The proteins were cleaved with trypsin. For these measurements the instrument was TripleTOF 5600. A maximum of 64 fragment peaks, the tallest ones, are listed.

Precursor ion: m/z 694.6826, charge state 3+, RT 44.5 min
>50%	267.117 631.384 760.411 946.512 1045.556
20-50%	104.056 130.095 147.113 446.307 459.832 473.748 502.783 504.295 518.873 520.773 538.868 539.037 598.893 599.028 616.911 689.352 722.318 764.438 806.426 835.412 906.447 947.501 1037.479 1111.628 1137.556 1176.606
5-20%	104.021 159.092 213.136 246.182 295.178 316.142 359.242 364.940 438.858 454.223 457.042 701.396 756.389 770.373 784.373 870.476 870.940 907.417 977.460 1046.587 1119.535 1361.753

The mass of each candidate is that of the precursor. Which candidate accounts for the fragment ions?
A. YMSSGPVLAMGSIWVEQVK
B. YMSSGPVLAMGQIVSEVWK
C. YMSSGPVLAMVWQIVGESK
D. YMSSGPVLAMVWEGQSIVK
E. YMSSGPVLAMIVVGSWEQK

D = YMSSGPVLAMVWEGQSIVK. Matched fragment ions of the b and y series: 8 for A, 7 for B, 10 for C, 12 for D and 7 for E.

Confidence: secure
Matched peaks: 147.113 y1, 159.092 imm(W), 246.182 y2, 267.117 a2, 473.748 y8²⁺, 631.384 y6, 722.318 b7, 760.411 y7, 835.412 b8, 906.447 b9, 946.512 y8, 1037.479 b10, 1045.556 y9, 1176.606 y10